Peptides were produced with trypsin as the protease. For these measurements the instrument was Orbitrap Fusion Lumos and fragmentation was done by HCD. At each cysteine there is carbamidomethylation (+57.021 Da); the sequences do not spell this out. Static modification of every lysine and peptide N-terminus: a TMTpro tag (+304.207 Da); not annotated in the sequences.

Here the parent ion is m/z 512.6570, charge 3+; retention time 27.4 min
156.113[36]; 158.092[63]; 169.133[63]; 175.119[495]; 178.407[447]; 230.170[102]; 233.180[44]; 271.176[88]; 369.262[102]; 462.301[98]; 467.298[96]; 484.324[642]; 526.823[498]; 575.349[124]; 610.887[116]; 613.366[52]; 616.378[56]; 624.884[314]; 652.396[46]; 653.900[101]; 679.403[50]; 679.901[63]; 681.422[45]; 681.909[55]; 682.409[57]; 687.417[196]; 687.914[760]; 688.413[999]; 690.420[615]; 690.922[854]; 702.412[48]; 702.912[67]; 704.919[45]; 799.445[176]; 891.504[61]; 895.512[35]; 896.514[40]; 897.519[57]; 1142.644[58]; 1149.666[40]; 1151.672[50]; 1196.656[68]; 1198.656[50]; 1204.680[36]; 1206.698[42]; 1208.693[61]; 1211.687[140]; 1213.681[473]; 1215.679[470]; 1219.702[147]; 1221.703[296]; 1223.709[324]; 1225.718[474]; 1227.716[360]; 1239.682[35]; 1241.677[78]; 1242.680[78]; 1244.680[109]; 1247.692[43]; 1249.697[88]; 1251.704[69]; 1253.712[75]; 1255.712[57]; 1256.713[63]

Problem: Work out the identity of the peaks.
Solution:
- 175.12: y1
- 484.32: y4
- 613.37: y5
- 799.45: y6
- 369.26: b1^2
- 462.30: b2^2
- 526.82: b3^2
- 575.35: b4^2
- 624.88: b5^2
- 681.42: b6^2
- 158.09: y1-NH3
- 271.18: y2-NH3
- 467.30: y4-NH3

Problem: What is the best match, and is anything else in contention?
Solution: KWEPVLR
Posterior probability: 99%
Could also be: nothing close

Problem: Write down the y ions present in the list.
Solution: y1, y4, y5 and y6.

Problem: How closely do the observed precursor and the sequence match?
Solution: The deviation from the calculated m/z of 512.6566 is +0.7 ppm.